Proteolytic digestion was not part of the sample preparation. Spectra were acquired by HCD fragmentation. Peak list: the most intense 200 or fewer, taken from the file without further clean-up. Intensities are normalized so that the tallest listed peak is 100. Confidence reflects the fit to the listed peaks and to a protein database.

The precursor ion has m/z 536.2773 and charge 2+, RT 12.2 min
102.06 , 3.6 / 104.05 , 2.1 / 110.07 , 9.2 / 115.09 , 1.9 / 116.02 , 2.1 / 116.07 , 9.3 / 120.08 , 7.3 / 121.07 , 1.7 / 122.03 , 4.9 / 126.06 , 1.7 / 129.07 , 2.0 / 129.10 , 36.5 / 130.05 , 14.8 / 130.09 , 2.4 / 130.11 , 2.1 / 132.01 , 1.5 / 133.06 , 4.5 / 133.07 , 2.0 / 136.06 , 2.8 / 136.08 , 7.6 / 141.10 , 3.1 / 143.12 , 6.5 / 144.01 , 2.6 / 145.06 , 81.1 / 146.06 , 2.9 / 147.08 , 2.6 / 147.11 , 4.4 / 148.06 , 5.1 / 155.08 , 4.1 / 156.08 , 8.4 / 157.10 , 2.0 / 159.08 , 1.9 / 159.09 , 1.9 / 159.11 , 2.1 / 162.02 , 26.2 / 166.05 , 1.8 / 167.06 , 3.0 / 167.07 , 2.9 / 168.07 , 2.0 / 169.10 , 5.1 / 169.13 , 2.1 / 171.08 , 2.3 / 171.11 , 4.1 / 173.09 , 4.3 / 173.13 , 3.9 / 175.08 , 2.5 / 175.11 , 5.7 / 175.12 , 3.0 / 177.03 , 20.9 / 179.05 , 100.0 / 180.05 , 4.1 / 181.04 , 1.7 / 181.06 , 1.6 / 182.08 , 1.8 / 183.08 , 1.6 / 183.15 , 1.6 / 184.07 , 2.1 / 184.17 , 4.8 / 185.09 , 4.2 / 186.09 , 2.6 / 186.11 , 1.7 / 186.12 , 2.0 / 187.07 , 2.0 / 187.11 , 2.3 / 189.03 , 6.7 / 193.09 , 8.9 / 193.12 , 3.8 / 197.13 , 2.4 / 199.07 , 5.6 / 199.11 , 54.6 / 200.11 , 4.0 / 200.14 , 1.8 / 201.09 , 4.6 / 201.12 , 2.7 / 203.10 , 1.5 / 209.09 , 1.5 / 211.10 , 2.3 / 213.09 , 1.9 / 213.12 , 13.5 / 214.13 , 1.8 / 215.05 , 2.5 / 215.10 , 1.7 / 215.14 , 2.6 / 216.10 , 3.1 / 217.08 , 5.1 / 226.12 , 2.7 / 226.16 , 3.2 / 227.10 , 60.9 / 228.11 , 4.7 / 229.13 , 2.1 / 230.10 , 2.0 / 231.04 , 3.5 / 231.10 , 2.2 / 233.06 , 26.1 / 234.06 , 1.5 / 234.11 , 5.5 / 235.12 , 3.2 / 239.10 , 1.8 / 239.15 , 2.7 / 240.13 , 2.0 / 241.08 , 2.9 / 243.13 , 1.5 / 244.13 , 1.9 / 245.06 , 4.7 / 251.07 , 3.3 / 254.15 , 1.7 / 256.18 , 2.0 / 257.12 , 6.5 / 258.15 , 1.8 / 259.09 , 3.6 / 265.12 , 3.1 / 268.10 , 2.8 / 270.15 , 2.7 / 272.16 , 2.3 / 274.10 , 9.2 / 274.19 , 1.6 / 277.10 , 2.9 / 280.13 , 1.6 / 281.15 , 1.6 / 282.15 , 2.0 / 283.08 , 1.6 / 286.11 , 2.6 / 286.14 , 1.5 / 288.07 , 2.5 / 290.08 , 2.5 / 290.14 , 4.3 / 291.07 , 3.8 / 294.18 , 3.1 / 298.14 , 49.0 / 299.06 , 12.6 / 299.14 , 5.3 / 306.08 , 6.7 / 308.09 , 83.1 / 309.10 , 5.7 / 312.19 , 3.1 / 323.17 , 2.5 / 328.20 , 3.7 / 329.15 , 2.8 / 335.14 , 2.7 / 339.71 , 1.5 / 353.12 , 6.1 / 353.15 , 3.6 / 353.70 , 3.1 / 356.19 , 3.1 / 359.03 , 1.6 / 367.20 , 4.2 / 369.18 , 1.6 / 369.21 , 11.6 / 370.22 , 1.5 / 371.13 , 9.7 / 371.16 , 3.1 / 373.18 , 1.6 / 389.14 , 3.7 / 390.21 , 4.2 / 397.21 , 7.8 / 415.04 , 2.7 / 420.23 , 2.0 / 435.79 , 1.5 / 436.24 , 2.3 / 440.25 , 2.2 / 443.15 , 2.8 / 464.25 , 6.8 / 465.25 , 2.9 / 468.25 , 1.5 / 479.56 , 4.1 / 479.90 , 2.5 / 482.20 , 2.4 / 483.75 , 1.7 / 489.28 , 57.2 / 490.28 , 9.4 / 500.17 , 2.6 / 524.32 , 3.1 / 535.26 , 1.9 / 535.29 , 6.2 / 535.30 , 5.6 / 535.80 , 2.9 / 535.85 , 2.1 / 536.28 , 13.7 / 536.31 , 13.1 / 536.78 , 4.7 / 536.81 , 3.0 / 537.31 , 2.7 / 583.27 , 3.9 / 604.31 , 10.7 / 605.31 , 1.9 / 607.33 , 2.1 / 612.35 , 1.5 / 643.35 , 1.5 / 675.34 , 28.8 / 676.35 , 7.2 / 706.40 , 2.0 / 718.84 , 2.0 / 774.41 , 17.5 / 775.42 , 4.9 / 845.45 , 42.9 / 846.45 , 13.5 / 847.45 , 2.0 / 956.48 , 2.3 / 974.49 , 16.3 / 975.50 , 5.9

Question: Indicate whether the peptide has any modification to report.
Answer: No reportable modification.

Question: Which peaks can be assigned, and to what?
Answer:
  234.11 y2 +QS
  390.21 y3 +R
  489.28 y4 +V
  604.31 y5 +D
  675.34 y6 +A
  774.41 y7 +V
  845.45 y8 +A
  974.49 y9 +E
  227.10 b2 +PE
  298.14 b3 +A
  397.21 b4 +V
  468.25 b5 +A
  583.27 b6 +D
  483.75 b9++ +VRQ
  216.10 y2-H2O
  217.08 y2-NH3
  373.18 y3-NH3
  956.48 y9-H2O
  209.09 b2-H2O
  280.13 b3-H2O
  199.11 a2
  270.15 a3
  369.21 a4
  440.25 a5
  536.28 prec++
  286.14 int VAD
  102.06 E immonium
  200.11 a2 isotope
  228.11 b2 isotope
  299.14 b3 isotope
  370.22 a4 isotope
  490.28 y4 isotope
  536.78 prec++ isotope
  605.31 y5 isotope
  676.35 y6 isotope
  775.42 y7 isotope
  846.45 y8 isotope
  847.45 y8 2nd isotope
  975.50 y9 isotope

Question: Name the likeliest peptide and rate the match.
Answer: PEAVADVRQS (almost certain, 99%)